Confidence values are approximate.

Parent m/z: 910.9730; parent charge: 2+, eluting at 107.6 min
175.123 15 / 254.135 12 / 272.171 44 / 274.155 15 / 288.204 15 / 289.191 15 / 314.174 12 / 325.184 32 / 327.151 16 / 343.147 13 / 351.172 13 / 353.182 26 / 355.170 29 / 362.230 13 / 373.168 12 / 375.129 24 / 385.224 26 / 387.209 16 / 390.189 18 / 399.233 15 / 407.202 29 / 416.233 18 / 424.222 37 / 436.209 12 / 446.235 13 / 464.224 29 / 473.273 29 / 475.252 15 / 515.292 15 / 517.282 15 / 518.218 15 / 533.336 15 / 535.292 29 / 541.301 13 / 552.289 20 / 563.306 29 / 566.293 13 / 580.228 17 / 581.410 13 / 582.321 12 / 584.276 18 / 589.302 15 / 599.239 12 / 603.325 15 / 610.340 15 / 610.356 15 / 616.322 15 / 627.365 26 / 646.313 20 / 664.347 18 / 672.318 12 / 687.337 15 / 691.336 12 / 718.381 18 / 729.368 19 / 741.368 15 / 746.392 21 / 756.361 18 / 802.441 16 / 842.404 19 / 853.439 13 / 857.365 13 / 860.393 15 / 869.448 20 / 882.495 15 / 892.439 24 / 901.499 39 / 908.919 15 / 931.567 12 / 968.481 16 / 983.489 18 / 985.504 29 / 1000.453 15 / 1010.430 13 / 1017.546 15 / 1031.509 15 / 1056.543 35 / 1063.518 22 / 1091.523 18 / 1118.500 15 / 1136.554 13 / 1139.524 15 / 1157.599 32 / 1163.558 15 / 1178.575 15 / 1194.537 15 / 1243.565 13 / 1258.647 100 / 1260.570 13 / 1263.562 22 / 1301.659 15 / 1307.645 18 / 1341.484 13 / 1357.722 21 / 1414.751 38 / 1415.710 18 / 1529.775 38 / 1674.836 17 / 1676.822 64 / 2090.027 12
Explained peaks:
272.171 → y2 +PR
1056.543 → y10
1157.599 → y11 +T
1258.647 → y12 +T
1357.722 → y13 +V
1414.751 → y14 +G
1529.775 → y15 +D
407.202 → b2 +(itraq4)-FD
464.224 → b3 +G
664.347 → b5 +VT
1307.645 → b12
610.356 → y5-17
968.481 → y9-17
Ranking:
* (itraq4)-FDGVTTASAAELEIPR	0.90
PTMs: an iTRAQ 4-plex tag on the N-terminus | Elemental formula: C77[13C]3H129N20[15N]O27 | Precursor mass error: -6.8 ppm | Share of listed intensity explained: 22% | Bonds covered: 8 of 15 | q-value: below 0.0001 | Taxon: Acidithiobacillus ferrooxidans | Stretches of unproven order: A7-L12, E13-I14, P15-R16

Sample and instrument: The specimen is from Acidithiobacillus ferrooxidans ATCC 53993. Sample details: strain: ATCC 53993; material: cells; itraq mix: control (114), adapted to 100 mM CdSO4 (115), 60 min shock in 75 mM CdSO4 (116). For digestion, trypsin was used. Measured on TripleTOF 5600.